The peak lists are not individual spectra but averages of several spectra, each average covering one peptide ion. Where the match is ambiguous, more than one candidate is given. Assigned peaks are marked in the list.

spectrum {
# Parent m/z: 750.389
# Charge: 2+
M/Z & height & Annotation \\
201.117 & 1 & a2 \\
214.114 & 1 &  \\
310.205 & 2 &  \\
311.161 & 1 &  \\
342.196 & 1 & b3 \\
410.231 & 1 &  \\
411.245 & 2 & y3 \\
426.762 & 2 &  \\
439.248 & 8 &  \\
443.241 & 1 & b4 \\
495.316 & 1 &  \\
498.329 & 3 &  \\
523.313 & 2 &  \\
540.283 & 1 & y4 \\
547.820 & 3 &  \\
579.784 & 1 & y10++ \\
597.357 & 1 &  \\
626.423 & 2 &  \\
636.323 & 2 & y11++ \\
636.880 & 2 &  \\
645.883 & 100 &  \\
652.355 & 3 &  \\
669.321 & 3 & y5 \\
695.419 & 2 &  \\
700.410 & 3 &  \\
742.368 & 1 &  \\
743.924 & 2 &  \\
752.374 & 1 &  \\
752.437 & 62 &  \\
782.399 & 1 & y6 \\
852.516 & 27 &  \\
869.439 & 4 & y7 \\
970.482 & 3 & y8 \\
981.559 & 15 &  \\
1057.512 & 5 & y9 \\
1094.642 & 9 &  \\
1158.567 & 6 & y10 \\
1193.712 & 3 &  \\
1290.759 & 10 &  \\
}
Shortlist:
* DILTSTSLEEHVR	90%
Modifications: none
Elemental formula: C63H106N18O24
Matched intensity: 11%
Cleavages seen: 9 of 12
Order not shown by the fragments: D1-I2, H11-R13

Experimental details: The sample was prepared from Zea mays. Peptides were fragmented with CID.